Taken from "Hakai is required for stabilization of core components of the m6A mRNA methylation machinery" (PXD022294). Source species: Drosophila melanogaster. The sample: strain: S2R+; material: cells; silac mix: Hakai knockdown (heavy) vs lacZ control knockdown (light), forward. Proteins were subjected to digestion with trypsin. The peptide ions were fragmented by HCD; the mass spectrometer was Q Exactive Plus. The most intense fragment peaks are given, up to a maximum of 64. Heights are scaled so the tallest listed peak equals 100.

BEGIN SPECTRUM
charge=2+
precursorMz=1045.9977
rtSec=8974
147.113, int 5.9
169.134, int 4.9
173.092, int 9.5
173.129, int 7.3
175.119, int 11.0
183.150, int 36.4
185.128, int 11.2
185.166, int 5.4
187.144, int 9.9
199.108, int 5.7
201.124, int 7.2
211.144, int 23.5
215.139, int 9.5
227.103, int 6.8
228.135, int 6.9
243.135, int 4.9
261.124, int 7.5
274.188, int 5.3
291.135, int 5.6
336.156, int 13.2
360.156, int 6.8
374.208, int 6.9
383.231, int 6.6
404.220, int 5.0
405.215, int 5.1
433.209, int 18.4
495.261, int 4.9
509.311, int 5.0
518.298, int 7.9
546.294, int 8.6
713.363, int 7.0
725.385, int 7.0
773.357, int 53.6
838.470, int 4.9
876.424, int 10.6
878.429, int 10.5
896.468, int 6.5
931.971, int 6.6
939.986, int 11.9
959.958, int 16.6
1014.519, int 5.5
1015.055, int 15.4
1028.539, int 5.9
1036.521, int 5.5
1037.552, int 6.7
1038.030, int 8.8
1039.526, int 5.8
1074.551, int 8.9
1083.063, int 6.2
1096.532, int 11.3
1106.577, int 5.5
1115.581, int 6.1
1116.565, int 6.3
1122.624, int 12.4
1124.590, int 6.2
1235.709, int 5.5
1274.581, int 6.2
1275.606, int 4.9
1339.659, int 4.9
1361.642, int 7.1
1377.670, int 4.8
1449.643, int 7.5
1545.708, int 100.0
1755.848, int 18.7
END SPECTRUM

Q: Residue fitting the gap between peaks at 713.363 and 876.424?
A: The gap is 163.061, which matches tyrosine (Y), residue mass 163.063.

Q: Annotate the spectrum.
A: y1 at 175.12, y2 at 274.19, y5 at 713.36, y6 at 876.42, y9 at 1274.58, y12 at 1545.71, y12^2+ at 773.36, y14 at 1755.85, y14^2+ at 878.43, y15^2+ at 959.96, b2 at 173.09, b3 at 336.16, b4 at 433.21, b5 at 546.29, a4 at 405.22, a5 at 518.30, PI-CO internal at 183.15, PI internal at 211.14, YP internal at 261.12, YPI internal at 374.21

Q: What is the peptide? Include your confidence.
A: TAYPIPSSC(nem)GLYYFEVR
Conf.: 99%
Alternatives: none